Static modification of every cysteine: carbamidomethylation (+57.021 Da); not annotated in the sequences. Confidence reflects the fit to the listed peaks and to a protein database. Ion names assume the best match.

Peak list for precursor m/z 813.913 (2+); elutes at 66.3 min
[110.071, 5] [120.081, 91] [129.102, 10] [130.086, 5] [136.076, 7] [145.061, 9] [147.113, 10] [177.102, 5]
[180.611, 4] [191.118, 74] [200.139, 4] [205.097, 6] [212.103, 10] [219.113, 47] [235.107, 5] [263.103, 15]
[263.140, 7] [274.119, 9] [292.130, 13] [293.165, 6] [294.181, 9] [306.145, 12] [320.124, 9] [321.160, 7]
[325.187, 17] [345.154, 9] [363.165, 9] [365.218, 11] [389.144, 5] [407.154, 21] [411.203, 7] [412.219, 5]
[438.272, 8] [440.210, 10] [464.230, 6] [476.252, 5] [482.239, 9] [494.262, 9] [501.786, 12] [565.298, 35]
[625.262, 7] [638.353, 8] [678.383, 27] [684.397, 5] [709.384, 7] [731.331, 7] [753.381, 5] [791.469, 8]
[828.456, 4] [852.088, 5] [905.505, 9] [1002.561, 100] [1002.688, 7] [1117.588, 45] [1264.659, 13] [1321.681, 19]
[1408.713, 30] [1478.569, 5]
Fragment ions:
120.08,immonium F
129.10,y1-H2O
130.09,y1-NH3
145.06,int SG
147.11,y1
177.10,int GF-CO
191.12,a2
205.10,int GF
212.10,int PN
219.11,b2
235.11,int FS
263.10,int FD
274.12,int FSG-H2O
292.13,int FSG
294.18,y2
306.15,b3
320.12,int GFD
325.19,int PNI
345.15,b4-H2O
363.17,b4
365.22,y3
407.15,int SGFD
438.27,int PNII
476.25,y4-H2O
494.26,y4
501.79,y9(2+)
565.30,y5
625.26,b6
638.35,int PNIIAE
678.38,y6
791.47,y7
905.51,y8
1002.56,y9
1117.59,y10
1264.66,y11
1321.68,y12
1408.71,y13
Best candidate: AFSGFDPNIIAEAFK, probability 99%
Molecular formula: C77H111N17O22
Calculated mass: 1625.8090 Da
Cleavage: one end was not made by the enzyme

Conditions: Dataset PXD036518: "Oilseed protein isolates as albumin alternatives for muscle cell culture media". Sample conditions: organism: Brassica napus; material: rapeseed protein isolate; extract: alkaline extraction, acid precipitation, soluble at pH 7.2, ultrafiltration 3 kDa. The peptides result from digestion with trypsin. Which instrument and fragmentation? Orbitrap Exploris 480 and HCD.